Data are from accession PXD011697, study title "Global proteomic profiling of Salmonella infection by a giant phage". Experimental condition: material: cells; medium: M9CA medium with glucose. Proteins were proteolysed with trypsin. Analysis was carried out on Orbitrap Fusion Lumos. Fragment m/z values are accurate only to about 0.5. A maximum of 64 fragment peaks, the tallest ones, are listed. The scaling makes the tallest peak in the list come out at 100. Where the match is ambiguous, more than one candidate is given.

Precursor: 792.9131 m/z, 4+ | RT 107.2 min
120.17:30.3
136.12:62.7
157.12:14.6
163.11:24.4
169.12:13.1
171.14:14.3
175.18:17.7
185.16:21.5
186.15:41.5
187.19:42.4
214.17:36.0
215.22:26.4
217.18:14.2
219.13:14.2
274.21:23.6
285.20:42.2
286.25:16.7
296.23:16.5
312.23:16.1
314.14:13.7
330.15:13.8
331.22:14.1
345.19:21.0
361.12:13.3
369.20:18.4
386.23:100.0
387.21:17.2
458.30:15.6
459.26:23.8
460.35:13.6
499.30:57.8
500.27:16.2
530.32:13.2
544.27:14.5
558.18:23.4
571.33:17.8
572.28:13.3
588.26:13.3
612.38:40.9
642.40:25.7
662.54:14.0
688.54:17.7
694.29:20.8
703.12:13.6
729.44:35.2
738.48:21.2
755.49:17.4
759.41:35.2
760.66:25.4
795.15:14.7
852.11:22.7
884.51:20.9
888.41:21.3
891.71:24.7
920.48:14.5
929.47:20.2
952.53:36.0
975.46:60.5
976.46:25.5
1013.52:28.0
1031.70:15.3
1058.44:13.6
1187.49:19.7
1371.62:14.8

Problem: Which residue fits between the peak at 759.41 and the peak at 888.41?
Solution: Taking the difference yields 129.00, in agreement with glutamate (E), residue mass 129.04.

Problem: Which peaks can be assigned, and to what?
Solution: y1 (175.18), y4 (386.23), y5 (499.30), y6 (612.38), y7 (759.41), y8 (888.41), y9 (975.46), b2 (274.21), b3 (345.19), b4 (459.26), b5 (558.18), b13^2+ (703.12), b14^2+ (738.48), b15^2+ (795.15), b17^2+ (852.11), y1-H2O (157.12), y2-H2O (214.17), y4-NH3 (369.20), a5 (530.32), b11^2+ or y11^2+ (588.26), imm. F (120.17), imm. Y (136.12), y4 M+1 (387.21), y5 M+1 (500.27), y9 M+1 (976.46)

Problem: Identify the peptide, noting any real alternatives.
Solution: LC(+57.02)ANVPAQHAIQTALGGYQSISEFILPGGR, probability 99%

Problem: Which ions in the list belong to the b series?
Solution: b2, b3, b4, b5, b13, b14, b15 and b17.

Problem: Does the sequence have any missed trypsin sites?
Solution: Missed cleavages: none.

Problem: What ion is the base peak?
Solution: Identity of m/z 386.23: y4 - the last 4 residues (PGGR), charge 1+.